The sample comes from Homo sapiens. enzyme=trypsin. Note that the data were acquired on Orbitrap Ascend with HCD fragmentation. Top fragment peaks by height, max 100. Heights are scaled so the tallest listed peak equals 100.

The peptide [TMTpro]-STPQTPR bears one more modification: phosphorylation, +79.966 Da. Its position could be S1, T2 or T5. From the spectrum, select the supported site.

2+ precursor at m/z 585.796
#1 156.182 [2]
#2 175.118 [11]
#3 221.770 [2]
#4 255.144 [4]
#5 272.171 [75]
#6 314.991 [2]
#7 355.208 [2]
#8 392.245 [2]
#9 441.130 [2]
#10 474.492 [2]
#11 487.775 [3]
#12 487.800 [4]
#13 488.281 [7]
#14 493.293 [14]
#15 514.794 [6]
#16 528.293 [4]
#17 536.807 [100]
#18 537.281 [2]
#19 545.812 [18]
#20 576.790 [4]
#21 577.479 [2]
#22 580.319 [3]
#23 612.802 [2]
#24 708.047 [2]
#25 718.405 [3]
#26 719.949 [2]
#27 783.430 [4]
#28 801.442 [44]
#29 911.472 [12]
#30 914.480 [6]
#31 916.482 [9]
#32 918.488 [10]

T5 is the site: [TMTpro]-STPQT[Phospho]PR. Judged by b2 at 493.293 and b4 at 718.405, the fit is to T5 and not to T2. b1 at 392.245, b2 at 493.293 and b4 at 718.405 will fit T5 but will not fit S1.

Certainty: 99%
Ion assignments: y1 at 175.118, y2 at 272.171, b1 at 392.245, b2 at 493.293, b4 at 718.405, y2-17 at 255.144, y3-98 at 355.208, y5-98 at 580.319, b5-98 at 801.442, precursor-98^2+ at 536.807, precursor-18^2+ at 576.790